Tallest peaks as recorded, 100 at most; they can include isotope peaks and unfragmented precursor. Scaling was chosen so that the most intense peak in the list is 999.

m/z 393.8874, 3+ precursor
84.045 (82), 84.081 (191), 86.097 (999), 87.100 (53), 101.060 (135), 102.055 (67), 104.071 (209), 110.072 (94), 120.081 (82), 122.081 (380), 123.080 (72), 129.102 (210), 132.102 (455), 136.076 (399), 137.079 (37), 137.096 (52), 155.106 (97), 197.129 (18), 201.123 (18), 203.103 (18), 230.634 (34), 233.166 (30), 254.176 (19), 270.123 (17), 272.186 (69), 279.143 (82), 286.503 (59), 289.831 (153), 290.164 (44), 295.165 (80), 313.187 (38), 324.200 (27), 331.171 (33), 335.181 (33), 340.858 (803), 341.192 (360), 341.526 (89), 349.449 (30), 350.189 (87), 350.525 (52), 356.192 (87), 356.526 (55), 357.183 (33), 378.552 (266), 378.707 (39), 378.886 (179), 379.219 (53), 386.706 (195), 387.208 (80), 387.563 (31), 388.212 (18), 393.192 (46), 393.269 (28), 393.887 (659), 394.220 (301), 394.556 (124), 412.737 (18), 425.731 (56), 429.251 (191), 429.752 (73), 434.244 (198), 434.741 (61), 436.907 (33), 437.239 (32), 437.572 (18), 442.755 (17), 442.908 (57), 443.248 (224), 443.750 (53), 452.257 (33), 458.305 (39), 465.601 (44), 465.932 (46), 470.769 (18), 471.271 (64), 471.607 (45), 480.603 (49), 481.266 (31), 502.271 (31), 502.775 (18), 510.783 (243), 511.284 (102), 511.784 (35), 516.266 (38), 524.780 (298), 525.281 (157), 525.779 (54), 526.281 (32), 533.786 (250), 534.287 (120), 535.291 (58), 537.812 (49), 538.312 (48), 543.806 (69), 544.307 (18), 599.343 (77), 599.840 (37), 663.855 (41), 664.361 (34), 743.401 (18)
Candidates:
* RERDSKLYL (high, 99%)
Modifications: none | Formula: C51H86N16O16 | Calculated mass: 1178.6408 Da | Matched intensity: 43% | Cleavages seen: 4 of 8 | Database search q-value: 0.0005 | Protein: Vacuolar ATPase assembly protein VMA12 (VMA12, Q8N511) | Stretches of unproven order: R1-D4, S5-K6
Peak identities: E-H2O immonium at 84.045 | K-NH3 immonium at 84.081 | L/I immonium at 86.097 | L/I immonium isotope at 87.100 | E immonium at 102.055 | y1 at 132.102 | Y immonium at 136.076 | Y immonium isotope at 137.079 | b4++ at 279.143 | y2 at 295.165 | b6++ at 386.706 | b6++ isotope at 387.208 | precursor+++ at 393.887 | precursor+++ isotope at 394.220 | precursor+++ 2nd isotope at 394.556 | b7-H2O++ at 434.244 | b7++ at 443.248 | b7++ isotope at 443.750 | b8-NH3++ at 516.266 | b8++ at 524.780 | b8++ isotope at 525.281 | b8++ 2nd isotope at 525.779 | b8++ 3rd isotope at 526.281

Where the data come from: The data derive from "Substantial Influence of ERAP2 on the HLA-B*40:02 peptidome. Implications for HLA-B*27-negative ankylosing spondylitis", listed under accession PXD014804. Origin (species): Homo sapiens. Experimental condition: strain: HMy2.C1R transfected with HLA-B*40:02; material: B lymphoblastoid cells; extract: HLA class I-bound peptides (W6/32 immunoaffinity, acid elution). No protease step here; the peptides were measured undigested. Fragmentation was carried out by HCD, with Q Exactive as the instrument.